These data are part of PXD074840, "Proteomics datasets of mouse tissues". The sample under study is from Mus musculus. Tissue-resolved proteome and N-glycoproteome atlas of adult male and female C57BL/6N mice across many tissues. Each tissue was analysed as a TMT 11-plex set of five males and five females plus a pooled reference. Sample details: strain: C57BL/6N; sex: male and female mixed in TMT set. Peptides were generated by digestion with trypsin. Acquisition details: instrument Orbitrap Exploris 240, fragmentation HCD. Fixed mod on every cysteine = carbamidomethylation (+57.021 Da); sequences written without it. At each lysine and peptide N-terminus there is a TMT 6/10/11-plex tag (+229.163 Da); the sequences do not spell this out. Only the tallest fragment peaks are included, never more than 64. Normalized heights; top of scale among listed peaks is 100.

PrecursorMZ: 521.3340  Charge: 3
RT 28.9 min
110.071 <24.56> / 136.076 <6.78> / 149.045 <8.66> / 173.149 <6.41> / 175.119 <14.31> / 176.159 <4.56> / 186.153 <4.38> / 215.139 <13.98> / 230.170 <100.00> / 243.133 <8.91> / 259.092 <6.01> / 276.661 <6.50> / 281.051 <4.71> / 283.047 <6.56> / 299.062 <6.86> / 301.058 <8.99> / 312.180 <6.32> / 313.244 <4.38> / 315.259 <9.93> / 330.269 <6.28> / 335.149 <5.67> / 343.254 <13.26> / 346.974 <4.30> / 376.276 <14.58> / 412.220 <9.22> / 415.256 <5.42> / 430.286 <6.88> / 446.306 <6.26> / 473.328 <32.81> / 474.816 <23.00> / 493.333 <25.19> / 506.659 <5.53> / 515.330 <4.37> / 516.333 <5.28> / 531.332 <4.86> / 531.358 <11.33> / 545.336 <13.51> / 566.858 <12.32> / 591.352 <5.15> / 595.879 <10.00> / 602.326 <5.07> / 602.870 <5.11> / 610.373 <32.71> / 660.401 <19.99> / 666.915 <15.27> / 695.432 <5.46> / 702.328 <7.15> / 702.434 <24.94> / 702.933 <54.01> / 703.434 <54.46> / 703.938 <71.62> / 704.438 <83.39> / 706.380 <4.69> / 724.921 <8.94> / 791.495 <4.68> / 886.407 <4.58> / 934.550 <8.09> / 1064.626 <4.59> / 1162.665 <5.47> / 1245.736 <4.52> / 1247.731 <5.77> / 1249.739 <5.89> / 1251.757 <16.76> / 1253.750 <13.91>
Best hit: LSTGSGKPK
ID confidence: 0.98
Mods: only the fixed ones | Calculated monoisotopic mass: 1560.9808 Da | Precursor error: -0.4 ppm | Matched intensity: 27% | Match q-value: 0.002 | Stretches of unproven order: G4-K7
Annotated peaks:
110.071 <24.56> (?) / 136.076 <6.78> (?) / 149.045 <8.66> (?) / 173.149 <6.41> (?) / 175.119 <14.31> (?) / 176.159 <4.56> (?) / 186.153 <4.38> (?) / 215.139 <13.98> (?) / 230.170 <100.00> (whole tag) / 243.133 <8.91> (?) / 259.092 <6.01> (?) / 276.661 <6.50> (?) / 281.051 <4.71> (?) / 283.047 <6.56> (?) / 299.062 <6.86> (?) / 301.058 <8.99> (?) / 312.180 <6.32> (?) / 313.244 <4.38> (?) / 315.259 <9.93> (a1) / 330.269 <6.28> (?) / 335.149 <5.67> (?) / 343.254 <13.26> (b1) / 346.974 <4.30> (?) / 376.276 <14.58> (y1) / 412.220 <9.22> (?) / 415.256 <5.42> (?) / 430.286 <6.88> (b2) / 446.306 <6.26> (?) / 473.328 <32.81> (y2) / 474.816 <23.00> (?) / 493.333 <25.19> (?) / 506.659 <5.53> (?) / 515.330 <4.37> (precursor-H2O 3+) / 516.333 <5.28> (y6 2+) / 531.332 <4.86> (b3) / 531.358 <11.33> (?) / 545.336 <13.51> (b7 2+) / 566.858 <12.32> (y7 2+) / 591.352 <5.15> (?) / 595.879 <10.00> (?) / 602.326 <5.07> (?) / 602.870 <5.11> (?) / 610.373 <32.71> (y8 2+) / 660.401 <19.99> (?) / 666.915 <15.27> (?) / 695.432 <5.46> (?) / 702.328 <7.15> (?) / 702.434 <24.94> (?) / 702.933 <54.01> (?) / 703.434 <54.46> (?) / 703.938 <71.62> (?) / 704.438 <83.39> (?) / 706.380 <4.69> (?) / 724.921 <8.94> (?) / 791.495 <4.68> (?) / 886.407 <4.58> (?) / 934.550 <8.09> (?) / 1064.626 <4.59> (?) / 1162.665 <5.47> (?) / 1245.736 <4.52> (?) / 1247.731 <5.77> (?) / 1249.739 <5.89> (?) / 1251.757 <16.76> (?) / 1253.750 <13.91> (?)